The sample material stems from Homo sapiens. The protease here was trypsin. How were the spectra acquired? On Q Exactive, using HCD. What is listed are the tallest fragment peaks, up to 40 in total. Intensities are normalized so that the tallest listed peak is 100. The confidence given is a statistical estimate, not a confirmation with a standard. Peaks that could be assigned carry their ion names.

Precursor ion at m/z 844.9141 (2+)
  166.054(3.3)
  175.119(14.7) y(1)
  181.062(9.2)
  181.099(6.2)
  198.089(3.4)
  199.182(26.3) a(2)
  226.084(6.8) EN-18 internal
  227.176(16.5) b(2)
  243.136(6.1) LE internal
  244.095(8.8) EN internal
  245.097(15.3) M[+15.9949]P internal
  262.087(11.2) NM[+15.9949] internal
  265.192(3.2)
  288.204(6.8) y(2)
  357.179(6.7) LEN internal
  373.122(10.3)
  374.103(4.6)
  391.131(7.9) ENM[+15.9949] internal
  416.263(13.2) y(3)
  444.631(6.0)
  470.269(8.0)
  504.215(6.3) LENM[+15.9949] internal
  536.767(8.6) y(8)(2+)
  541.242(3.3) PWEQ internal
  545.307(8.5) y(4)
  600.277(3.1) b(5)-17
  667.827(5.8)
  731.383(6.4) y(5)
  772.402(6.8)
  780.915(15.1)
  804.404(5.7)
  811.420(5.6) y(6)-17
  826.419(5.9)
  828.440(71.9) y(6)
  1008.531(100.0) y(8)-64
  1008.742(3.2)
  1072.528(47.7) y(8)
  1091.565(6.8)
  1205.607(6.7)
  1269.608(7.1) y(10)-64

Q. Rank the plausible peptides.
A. LLENM[+15.9949]PM[+15.9949]PWEQIR
Estimated probability: 99%
Next best: none in contention

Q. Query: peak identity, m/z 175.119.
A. Identity of m/z 175.119: y(1) - the last residue (R), charge 1+.

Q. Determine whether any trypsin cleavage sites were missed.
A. Zero missed sites.

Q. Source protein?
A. Pre-mRNA-processing-splicing factor 8 (PRPF8, Q6P2Q9), residues 102 to 114.

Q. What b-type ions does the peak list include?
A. b2.